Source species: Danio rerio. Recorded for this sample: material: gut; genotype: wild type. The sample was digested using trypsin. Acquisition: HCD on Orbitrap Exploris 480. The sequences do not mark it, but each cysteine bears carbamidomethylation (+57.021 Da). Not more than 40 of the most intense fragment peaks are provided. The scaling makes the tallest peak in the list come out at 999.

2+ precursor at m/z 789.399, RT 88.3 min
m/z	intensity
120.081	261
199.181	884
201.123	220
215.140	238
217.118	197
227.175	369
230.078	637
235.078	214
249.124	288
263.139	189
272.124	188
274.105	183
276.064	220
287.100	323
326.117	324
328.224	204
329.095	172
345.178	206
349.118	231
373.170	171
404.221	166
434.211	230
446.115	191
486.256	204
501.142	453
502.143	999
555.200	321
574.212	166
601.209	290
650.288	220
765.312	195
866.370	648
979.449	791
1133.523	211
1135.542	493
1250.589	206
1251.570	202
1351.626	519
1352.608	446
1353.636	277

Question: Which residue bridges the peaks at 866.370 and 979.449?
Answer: Taking the difference yields 113.079, in agreement with leucine or isoleucine (L/I), residue mass 113.084.

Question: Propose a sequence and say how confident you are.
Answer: IITDGVITDMDQTR
Probability correct: 99%

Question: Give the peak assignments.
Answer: {"y3": 404.221, "y5": 650.288, "y6": 765.312, "y7": 866.370, "y8": 979.449, "y10": 1135.542, "y11": 1250.589, "y12": 1351.626, "b2": 227.175, "b3": 328.224, "a2": 199.181, "int. DGV": 272.124, "int. TDG": 274.105, "int. TDGV": 373.170}

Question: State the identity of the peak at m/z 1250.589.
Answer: m/z: 1250.589 | Ion: y11 | Description: the last 11 residues (DGVITDMDQTR), charge 1+

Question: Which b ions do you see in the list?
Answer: b2 and b3.

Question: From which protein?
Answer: Copine-3 (cpne3, F1Q9D2), residues 424 to 437.

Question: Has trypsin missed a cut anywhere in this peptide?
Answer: No site was missed.